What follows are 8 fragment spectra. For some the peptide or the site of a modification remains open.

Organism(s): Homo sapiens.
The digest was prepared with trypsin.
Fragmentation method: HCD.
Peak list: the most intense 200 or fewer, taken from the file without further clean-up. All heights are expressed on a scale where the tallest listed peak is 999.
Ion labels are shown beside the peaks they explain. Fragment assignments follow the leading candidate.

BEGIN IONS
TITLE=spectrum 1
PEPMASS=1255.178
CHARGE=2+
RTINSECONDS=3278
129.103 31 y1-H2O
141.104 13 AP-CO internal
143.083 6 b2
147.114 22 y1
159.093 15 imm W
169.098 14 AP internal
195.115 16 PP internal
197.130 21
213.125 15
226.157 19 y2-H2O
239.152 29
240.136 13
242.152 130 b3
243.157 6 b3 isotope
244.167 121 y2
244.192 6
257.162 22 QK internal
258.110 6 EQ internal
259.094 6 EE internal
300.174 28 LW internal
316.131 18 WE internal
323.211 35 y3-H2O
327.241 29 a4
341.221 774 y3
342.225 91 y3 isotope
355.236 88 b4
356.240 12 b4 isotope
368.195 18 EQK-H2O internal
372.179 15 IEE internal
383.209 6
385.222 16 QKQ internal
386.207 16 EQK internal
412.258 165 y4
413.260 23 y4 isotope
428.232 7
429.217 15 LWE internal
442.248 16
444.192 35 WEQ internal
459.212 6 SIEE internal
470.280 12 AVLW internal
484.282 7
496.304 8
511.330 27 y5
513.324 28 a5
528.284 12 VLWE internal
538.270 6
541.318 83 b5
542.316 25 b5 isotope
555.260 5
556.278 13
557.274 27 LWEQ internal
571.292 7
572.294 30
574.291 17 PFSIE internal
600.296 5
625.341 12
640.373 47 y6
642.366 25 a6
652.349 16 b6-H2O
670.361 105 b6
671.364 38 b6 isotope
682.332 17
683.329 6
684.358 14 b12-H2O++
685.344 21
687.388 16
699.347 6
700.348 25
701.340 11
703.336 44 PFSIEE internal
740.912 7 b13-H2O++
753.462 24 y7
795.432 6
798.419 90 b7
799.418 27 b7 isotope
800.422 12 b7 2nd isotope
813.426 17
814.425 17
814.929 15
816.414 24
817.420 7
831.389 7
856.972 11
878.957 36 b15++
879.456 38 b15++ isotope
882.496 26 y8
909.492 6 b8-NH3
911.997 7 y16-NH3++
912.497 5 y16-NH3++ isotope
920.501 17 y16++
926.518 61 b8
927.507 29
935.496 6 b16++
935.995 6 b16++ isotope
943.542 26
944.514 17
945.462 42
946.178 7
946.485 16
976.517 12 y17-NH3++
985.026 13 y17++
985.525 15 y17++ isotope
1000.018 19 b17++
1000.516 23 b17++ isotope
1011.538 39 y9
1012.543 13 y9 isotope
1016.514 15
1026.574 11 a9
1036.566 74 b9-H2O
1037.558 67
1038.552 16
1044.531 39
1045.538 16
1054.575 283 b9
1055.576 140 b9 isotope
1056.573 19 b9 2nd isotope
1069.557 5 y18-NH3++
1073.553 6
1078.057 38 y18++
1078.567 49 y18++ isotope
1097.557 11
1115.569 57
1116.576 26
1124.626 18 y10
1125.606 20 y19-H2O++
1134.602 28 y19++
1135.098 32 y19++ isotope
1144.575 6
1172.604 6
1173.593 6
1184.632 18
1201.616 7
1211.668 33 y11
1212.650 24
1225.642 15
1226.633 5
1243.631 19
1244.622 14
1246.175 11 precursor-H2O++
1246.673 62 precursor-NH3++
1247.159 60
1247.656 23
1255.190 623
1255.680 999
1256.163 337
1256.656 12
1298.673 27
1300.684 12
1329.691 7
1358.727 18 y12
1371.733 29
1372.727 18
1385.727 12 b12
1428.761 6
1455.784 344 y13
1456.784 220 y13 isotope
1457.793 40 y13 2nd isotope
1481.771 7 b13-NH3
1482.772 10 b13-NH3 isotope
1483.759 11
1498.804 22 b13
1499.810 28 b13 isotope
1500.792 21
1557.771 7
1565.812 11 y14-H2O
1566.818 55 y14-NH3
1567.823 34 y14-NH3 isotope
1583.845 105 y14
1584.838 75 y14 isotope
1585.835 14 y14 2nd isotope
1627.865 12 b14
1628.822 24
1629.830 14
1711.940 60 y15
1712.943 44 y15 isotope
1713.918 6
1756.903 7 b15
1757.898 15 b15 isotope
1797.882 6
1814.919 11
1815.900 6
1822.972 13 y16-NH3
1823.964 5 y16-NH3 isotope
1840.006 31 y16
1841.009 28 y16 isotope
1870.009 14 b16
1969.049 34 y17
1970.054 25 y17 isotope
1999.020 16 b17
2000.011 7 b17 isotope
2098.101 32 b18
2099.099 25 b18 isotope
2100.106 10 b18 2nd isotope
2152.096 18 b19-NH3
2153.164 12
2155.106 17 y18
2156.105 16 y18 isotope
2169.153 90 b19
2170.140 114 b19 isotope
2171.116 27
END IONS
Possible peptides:
  AAVLWEQKQPFSIEEIEVAPPK - very strong
Modifications: none
Formula: C117H181N27O34
Protein: All-trans-retinol dehydrogenase [NAD(+)] ADH7 (ADH7, P40394)
Species: Homo sapiens
Residues the ladder does not order: none

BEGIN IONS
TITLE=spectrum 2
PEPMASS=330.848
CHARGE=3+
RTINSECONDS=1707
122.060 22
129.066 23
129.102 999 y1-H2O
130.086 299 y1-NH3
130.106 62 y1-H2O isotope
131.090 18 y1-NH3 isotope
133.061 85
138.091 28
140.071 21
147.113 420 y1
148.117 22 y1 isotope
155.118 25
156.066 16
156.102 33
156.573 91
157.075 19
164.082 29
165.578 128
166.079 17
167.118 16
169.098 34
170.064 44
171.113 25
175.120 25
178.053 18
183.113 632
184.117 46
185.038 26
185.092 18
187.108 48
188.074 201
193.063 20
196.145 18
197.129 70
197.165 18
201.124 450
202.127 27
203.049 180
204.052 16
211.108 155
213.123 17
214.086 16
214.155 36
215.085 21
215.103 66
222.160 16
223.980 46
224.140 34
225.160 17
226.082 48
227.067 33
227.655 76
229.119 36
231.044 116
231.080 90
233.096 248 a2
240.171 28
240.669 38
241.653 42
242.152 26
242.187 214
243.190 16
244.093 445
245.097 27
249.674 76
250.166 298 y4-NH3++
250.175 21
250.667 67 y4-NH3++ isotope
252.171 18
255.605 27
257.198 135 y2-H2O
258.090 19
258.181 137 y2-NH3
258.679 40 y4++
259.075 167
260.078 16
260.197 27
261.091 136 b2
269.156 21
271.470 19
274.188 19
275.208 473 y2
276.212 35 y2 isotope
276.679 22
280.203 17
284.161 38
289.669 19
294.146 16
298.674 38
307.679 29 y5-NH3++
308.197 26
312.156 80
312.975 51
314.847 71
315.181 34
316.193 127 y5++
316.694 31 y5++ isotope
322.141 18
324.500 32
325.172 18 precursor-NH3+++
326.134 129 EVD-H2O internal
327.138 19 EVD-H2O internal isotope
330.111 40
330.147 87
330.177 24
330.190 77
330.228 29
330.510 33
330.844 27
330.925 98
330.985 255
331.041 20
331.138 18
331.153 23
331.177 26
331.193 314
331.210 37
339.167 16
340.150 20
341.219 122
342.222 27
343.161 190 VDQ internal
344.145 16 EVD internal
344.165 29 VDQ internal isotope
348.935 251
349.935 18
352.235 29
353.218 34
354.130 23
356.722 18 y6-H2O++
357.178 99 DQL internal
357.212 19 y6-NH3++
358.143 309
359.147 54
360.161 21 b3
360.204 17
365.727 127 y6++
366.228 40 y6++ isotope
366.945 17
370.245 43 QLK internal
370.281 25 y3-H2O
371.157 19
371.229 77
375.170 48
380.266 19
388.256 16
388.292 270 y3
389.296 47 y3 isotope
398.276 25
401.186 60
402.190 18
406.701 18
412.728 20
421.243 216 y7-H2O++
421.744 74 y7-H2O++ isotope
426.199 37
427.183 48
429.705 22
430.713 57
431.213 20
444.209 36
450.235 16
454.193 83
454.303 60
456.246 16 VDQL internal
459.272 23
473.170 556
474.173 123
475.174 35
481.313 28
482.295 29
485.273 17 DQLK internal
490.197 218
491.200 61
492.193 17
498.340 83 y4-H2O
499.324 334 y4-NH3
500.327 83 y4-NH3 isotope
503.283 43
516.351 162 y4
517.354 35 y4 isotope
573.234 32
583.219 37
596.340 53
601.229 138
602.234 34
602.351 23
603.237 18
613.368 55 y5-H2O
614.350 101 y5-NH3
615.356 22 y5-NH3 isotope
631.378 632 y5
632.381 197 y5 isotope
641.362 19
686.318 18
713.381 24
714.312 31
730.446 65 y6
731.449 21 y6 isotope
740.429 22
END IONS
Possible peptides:
  MEVDQLKK - very strong
Modifications: none
Formula: C42H75N11O14S
Protein: Guanine nucleotide-binding protein G(T) subunit gamma-T1 (GNGT1, P63211)
Species: Homo sapiens
Residues the ladder does not order: M1-E2

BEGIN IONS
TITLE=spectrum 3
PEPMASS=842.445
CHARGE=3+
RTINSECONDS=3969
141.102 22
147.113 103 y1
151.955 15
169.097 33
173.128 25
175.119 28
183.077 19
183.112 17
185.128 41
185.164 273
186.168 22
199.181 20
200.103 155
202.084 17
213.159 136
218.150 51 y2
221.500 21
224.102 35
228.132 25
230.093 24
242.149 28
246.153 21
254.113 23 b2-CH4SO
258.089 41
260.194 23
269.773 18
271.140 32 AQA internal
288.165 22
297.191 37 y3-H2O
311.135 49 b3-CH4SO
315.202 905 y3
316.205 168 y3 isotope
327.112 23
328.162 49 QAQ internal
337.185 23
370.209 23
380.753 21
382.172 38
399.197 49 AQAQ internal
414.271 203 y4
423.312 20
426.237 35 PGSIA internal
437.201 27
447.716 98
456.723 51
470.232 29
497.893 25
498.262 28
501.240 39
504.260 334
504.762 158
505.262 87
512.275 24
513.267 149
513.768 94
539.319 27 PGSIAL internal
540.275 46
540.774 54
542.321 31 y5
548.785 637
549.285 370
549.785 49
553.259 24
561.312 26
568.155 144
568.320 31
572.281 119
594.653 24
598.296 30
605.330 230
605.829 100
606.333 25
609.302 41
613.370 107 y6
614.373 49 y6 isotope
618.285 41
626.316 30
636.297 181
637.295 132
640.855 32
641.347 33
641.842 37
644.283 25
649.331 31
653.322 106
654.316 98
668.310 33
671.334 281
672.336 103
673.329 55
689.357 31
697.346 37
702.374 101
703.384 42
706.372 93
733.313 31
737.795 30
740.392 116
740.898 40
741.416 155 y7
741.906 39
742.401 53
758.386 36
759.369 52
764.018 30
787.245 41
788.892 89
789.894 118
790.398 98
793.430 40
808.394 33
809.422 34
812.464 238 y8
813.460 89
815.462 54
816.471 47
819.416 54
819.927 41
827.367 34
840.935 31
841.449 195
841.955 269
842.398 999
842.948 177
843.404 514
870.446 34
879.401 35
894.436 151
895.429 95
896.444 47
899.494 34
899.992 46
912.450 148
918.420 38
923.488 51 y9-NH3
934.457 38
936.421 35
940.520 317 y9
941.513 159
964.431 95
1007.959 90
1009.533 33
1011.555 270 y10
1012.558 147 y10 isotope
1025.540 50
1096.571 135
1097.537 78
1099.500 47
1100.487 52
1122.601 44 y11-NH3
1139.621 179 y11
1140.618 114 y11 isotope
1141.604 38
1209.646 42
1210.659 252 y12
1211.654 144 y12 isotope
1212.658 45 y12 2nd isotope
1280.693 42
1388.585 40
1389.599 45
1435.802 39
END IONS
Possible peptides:
  (+42.01)-M(+15.99)QGSITTPGSIALAQAQAQAQVPAK - strong
Modifications: acetylation on the N-terminus and oxidation on M1
Formula: C107H181N31O37S
Protein: CCR4-NOT transcription complex subunit 1 (CNOT1, A5YKK6)
Species: Homo sapiens
Residues the ladder does not order: M1-L13

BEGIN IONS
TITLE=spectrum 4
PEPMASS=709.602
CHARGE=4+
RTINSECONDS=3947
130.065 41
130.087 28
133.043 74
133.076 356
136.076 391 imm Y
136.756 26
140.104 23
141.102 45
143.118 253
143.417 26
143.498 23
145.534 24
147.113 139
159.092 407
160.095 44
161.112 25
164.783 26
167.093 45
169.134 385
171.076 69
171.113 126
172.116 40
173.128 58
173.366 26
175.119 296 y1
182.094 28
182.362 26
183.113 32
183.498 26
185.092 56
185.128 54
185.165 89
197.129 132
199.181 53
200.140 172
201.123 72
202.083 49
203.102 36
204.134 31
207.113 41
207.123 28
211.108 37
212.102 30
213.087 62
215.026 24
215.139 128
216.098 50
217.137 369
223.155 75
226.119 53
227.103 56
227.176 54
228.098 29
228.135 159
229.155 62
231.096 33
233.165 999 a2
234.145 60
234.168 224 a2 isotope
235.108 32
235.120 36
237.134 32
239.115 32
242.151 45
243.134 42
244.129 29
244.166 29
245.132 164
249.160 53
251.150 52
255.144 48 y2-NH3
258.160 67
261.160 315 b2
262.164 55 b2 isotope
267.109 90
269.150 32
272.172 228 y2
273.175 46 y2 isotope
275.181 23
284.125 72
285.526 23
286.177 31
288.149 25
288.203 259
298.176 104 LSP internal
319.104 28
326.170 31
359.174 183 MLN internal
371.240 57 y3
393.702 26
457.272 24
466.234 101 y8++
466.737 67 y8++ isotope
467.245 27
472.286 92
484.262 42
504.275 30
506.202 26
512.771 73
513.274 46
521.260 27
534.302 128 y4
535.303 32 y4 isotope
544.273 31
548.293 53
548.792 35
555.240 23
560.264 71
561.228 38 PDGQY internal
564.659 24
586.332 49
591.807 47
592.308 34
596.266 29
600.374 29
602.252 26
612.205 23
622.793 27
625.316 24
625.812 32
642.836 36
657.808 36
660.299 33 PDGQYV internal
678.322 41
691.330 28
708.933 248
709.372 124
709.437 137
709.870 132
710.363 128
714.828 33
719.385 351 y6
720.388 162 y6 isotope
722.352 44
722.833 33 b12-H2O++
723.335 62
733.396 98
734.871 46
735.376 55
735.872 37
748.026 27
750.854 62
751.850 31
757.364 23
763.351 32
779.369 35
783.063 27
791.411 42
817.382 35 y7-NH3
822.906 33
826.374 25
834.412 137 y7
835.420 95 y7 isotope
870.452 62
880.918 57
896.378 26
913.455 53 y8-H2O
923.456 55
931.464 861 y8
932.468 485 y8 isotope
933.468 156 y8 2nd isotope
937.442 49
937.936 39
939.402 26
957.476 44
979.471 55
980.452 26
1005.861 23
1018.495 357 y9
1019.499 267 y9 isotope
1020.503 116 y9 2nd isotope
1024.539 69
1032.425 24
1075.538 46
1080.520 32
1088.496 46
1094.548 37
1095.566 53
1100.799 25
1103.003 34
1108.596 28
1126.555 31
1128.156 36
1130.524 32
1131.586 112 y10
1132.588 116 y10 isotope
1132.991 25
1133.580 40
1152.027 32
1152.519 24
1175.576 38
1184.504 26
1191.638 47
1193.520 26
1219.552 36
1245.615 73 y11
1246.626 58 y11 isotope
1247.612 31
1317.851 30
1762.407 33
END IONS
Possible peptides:
  FIMLNLM(+15.99)HETTDKNLSPDGQYVPR - weak
  FIM(+15.99)LNLMHETTDKNLSPDGQYVPR - very weak
The fragments leave the site open.
Protein: Anterior gradient protein 3 (AGR3, Q8TD06)
Species: Homo sapiens

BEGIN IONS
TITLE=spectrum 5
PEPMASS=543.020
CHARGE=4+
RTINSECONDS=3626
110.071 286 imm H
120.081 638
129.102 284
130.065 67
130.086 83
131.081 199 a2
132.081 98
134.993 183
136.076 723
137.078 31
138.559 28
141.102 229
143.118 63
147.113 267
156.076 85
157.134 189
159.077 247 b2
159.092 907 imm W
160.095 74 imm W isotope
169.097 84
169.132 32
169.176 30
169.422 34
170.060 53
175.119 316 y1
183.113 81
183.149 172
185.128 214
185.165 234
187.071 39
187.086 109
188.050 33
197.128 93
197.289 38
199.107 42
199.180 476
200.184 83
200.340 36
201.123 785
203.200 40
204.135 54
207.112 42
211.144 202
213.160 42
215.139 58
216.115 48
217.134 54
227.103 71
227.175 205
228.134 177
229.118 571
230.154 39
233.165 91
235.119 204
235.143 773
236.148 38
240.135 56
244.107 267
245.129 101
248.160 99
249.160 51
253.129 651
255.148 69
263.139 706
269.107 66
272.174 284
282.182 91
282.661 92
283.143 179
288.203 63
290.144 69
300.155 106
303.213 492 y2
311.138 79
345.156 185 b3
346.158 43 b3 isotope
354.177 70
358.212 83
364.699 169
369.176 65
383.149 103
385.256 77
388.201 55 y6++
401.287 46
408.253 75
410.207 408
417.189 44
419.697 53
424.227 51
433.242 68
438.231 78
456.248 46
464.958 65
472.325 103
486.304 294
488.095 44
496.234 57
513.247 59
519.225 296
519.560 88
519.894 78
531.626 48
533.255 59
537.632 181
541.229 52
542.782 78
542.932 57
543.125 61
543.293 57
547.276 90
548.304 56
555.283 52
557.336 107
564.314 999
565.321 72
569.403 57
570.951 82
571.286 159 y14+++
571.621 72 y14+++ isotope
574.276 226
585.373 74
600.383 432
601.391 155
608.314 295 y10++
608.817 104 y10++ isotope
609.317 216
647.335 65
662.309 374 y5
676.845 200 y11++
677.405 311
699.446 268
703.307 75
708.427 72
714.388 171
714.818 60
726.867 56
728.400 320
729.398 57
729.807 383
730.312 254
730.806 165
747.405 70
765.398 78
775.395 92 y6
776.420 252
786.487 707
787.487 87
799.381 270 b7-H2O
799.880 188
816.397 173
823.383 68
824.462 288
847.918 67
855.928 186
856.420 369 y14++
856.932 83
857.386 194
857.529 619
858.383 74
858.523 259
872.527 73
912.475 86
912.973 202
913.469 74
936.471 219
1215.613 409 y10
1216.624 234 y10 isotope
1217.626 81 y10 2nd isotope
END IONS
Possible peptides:
  TGWLIN(+0.98)MHPTEILDEDKR - moderate
  TGWLINMHPTEILDEDKR via the M+1 peak - very weak
The 1 Da shift has two readings: isotope or deamidation.
Protein: DNA polymerase epsilon catalytic subunit A (POLE, Q07864)
Species: Homo sapiens

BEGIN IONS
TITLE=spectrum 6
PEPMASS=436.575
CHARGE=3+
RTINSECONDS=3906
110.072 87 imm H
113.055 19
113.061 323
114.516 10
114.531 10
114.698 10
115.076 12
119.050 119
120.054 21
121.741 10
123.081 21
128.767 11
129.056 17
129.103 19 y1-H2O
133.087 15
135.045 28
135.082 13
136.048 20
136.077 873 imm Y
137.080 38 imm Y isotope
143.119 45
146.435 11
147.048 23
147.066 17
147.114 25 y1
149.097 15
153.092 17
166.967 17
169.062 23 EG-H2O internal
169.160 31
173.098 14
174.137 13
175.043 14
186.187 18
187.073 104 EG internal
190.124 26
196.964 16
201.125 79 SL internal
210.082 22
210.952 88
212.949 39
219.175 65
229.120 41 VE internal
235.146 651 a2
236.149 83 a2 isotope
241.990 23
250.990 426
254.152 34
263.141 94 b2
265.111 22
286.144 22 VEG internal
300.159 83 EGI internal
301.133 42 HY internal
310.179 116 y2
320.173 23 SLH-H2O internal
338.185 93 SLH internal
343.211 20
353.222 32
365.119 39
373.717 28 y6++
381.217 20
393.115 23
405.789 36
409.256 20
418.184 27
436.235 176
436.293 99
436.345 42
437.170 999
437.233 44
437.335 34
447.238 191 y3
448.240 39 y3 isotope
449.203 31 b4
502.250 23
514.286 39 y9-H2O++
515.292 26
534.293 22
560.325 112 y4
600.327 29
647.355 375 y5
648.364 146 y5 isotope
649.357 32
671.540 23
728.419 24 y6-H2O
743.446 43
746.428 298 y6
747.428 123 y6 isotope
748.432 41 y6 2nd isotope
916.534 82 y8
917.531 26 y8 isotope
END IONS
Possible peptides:
  YVEGIVSLHYK - very strong
Modifications: none
Formula: C62H94N14O17
Protein: Polyunsaturated fatty acid lipoxygenase ALOX15 (ALOX15, P16050)
Species: Homo sapiens
Residues the ladder does not order: Y1-V2

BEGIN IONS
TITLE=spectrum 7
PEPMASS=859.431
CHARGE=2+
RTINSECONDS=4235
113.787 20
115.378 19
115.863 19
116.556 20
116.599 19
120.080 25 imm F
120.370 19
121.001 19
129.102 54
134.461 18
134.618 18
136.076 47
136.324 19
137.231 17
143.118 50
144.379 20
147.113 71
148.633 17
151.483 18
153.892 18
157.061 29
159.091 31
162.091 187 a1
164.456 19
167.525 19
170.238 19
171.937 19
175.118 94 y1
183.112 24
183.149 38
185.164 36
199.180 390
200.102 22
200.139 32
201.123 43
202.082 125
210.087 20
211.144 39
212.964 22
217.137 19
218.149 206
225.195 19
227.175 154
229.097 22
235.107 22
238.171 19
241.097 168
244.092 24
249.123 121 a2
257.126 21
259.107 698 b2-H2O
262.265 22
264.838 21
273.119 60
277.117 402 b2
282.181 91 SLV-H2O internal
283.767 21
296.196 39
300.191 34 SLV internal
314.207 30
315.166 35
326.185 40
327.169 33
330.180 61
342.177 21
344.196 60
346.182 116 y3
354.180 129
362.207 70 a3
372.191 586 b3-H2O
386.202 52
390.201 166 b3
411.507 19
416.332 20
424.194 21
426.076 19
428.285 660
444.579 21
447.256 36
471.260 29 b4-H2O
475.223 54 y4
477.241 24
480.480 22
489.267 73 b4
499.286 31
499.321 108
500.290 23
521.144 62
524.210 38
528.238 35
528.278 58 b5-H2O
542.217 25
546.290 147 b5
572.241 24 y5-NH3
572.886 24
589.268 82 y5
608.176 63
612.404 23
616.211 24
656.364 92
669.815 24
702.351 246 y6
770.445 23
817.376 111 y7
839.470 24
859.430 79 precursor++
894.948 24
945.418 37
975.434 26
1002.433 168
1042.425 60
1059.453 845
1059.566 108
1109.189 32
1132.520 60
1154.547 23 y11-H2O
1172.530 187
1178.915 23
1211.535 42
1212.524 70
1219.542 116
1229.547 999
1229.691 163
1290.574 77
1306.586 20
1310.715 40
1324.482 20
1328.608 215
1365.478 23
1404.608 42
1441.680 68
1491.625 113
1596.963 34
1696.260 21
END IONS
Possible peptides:
  (+42.01)-FSLVGIGGQDLNEGNR - very strong
Modifications: acetylation on the N-terminus
Formula: C73H116N22O26
Protein: Plastin-2 (LCP1, P13796)
Species: Homo sapiens
Residues the ladder does not order: F1-S2, I6-Q9, G14-N15

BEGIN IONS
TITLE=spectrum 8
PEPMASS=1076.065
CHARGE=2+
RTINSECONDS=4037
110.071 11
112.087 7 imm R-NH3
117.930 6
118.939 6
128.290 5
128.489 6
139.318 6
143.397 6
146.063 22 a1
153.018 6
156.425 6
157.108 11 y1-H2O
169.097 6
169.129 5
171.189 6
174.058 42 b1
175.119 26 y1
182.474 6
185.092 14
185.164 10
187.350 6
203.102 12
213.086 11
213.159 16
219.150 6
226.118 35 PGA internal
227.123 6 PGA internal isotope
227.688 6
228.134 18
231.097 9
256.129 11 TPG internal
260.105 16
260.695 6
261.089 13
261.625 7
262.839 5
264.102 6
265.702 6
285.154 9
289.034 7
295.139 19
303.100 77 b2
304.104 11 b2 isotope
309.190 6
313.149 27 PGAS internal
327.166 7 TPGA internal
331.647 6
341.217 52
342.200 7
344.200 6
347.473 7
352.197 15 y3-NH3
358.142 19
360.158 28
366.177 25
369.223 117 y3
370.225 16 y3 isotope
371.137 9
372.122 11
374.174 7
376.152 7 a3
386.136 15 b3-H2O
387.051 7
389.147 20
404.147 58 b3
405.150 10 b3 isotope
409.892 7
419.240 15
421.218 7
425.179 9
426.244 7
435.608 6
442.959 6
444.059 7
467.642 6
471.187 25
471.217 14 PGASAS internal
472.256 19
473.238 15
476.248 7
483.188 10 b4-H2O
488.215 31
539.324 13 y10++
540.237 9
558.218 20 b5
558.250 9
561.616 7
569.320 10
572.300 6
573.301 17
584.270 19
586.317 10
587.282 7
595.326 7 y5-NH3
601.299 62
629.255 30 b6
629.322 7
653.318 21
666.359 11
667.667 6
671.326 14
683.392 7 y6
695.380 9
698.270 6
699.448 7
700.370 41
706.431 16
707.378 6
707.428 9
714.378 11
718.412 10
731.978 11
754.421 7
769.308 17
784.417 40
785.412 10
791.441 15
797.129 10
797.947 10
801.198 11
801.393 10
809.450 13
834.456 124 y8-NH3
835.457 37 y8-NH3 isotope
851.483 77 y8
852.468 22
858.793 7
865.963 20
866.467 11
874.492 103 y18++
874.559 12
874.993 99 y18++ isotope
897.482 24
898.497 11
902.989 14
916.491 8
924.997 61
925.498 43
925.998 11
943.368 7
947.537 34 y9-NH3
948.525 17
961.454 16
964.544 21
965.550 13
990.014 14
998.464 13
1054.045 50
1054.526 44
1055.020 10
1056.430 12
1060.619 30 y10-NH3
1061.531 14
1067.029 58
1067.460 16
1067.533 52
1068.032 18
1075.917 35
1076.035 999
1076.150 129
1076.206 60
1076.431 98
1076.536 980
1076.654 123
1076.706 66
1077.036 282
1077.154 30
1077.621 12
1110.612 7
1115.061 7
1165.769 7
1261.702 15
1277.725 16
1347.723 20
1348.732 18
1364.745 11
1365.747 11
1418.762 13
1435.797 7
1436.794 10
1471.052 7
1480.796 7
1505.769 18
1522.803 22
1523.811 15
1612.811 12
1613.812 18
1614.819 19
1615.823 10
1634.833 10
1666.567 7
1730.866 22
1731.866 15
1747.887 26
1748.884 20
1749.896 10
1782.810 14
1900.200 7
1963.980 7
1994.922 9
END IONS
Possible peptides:
  (+42.01)-METPGASASSLLLPAASRPPR - very strong
Modifications: acetylation on the N-terminus
Formula: C92H155N27O30S
Protein: Splicing factor ESS-2 homolog (ESS2, Q96DF8)
Species: Homo sapiens
Residues the ladder does not order: P4-G5, S7-L11, P14-A15, A16-R18